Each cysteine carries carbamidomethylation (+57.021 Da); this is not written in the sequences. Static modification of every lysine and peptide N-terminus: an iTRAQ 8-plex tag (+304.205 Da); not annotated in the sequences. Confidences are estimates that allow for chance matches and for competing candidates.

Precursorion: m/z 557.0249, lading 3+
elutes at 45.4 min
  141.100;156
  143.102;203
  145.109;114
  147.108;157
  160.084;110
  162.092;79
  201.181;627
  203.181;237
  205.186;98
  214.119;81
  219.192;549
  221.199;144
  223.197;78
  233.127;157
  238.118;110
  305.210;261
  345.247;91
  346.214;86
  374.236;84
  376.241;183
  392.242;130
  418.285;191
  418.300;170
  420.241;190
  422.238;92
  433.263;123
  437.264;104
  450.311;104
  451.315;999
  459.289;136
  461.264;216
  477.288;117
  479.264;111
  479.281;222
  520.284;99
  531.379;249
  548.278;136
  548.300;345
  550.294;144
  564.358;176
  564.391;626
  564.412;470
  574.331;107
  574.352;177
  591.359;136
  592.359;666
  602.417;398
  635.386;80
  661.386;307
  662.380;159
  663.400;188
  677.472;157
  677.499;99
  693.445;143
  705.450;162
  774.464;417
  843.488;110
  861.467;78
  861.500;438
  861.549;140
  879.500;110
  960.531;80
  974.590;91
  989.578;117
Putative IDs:
* SSIISSILLK | near certain, 99%
Chemical formula: C62[13C]14H137N17[15N]2O21; Monoisotopic mass: 1668.0647 Da; Explained intensity: 33%; Organism: Mus musculus
Identified fragments:
  141.100;156 unassigned
  143.102;203 unassigned
  145.109;114 unassigned
  147.108;157 unassigned
  160.084;110 unassigned
  162.092;79 unassigned
  201.181;627 unassigned
  203.181;237 unassigned
  205.186;98 unassigned
  214.119;81 unassigned
  219.192;549 unassigned
  221.199;144 unassigned
  223.197;78 unassigned
  233.127;157 unassigned
  238.118;110 unassigned
  305.210;261 unassigned
  345.247;91 unassigned
  346.214;86 unassigned
  374.236;84 unassigned
  376.241;183 unassigned
  392.242;130 b1
  418.285;191 unassigned
  418.300;170 unassigned
  420.241;190 unassigned
  422.238;92 unassigned
  433.263;123 unassigned
  437.264;104 unassigned
  450.311;104 unassigned
  451.315;999 y1
  459.289;136 unassigned
  461.264;216 b2-H2O
  477.288;117 unassigned
  479.264;111 unassigned
  479.281;222 b2
  520.284;99 unassigned
  531.379;249 unassigned
  548.278;136 unassigned
  548.300;345 unassigned
  550.294;144 unassigned
  564.358;176 a3
  564.391;626 unassigned
  564.412;470 y2
  574.331;107 unassigned
  574.352;177 b3-H2O
  591.359;136 unassigned
  592.359;666 b3
  602.417;398 unassigned
  635.386;80 unassigned
  661.386;307 unassigned
  662.380;159 unassigned
  663.400;188 unassigned
  677.472;157 unassigned
  677.499;99 y3
  693.445;143 unassigned
  705.450;162 b4
  774.464;417 b5-H2O
  843.488;110 unassigned
  861.467;78 unassigned
  861.500;438 b6-H2O
  861.549;140 unassigned
  879.500;110 b6
  960.531;80 unassigned
  974.590;91 b7-H2O
  989.578;117 unassigned

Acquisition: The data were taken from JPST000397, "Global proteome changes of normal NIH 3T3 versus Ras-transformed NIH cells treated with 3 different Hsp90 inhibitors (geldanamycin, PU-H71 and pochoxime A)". The material is from Mus musculus. An isogenic pair of normal and Ras-transformed NIH-3T3 mouse fibroblasts was used to test how three chemically different Hsp90 inhibitors (geldanamycin, PU-H71, pochoxime A) change the proteome, and whether transformed cells are more sensitive. Cells were treated at IC25 doses or with DMSO for 24 h, and the eight conditions were multiplexed with iTRAQ 8-plex in three biological experiments, each fractionated before LC-MS/MS. Sample conditions: material: cultured fibroblast cells; time: 24 h treatment; medium: DMEM with 10% fetal bovine serum; mixed in run: normal NIH-3T3 and Ras-transformed NIH-3T3 cells treated with vehicle (DMSO), geldanamycin, PU-H71 or pochoxime A. Protein digestion was performed with trypsin. Recorded on TripleTOF 5600.